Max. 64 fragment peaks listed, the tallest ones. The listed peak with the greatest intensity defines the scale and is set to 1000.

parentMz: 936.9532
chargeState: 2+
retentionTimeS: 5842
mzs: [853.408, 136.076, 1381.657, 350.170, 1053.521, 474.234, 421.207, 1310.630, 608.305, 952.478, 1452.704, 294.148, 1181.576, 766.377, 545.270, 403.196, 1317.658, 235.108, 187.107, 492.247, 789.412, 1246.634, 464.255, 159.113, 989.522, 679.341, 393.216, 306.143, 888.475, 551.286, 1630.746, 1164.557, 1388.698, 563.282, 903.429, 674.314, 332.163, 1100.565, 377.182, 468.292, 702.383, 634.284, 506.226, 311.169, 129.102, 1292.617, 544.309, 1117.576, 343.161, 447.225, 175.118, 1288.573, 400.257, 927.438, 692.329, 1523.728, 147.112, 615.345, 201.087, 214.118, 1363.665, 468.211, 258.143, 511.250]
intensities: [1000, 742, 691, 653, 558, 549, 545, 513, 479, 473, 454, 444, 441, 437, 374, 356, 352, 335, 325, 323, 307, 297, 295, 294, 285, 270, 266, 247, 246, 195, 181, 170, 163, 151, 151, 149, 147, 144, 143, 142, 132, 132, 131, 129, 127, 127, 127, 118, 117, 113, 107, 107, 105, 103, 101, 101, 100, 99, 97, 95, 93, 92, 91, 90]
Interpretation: SVYAAAEQTVSSAGSAVM[Oxidation]K
Match probability: 0.99
Monoisotopic mass: 1871.8935 Da
Precursor error: -0.9 ppm
Matched intensity: 91%
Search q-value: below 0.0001
Measured neutral mass: 1871.892 Da
Order taken from the database: S1-V2
Interpreted peaks: 147.112 is y1 | 294.148 is y2 | 393.216 is y3 | 464.255 is y4 | 551.286 is y5 | 608.305 is y6 | 679.341 is y7 | 766.377 is y8 | 853.408 is y9 | 952.478 is y10 | 1053.521 is y11 | 1181.576 is y12 | 1310.630 is y13 | 1381.657 is y14 | 1452.704 is y15 | 1523.728 is y16 | 187.107 is b2 | 350.170 is b3 | 421.207 is b4 | 492.247 is b5 | 563.282 is b6 | 692.329 is b7 | 129.102 is y1-H2O | 400.257 is y4-CH4SO | 447.225 is y4-NH3 | 544.309 is y6-CH4SO | 615.345 is y7-CH4SO | 789.412 is y9-CH4SO | 888.475 is y10-CH4SO | 989.522 is y11-CH4SO | 1117.576 is y12-CH4SO | 1164.557 is y12-NH3 | 1246.634 is y13-CH4SO | 1292.617 is y13-H2O | 1317.658 is y14-CH4SO | 1363.665 is y14-H2O | 1388.698 is y15-CH4SO | 332.163 is b3-H2O | 403.196 is b4-H2O | 474.234 is b5-H2O | 545.270 is b6-H2O | 674.314 is b7-H2O | 903.429 is b9-H2O | 159.113 is a2 | 201.087 is AE internal | 214.118 is AAA internal | 235.108 is YA internal | 258.143 is SAV internal | 306.143 is YAA internal | 343.161 is AAAE internal | 377.182 is YAAA internal | 136.076 is imm(Y)

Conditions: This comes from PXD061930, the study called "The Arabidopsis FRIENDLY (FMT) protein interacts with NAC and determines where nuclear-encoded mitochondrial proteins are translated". Sample species: Arabidopsis thaliana. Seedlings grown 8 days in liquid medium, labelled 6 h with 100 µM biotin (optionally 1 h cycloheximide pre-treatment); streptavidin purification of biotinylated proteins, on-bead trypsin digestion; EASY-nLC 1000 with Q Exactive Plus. Sample details: material: seedlings; time: 8 days growth, 6 h biotin labelling; medium: liquid medium; extract: streptavidin-purified biotinylated proteins, on-bead trypsin digest. The peptides result from digestion with trypsin. The instrument used was Q Exactive Plus.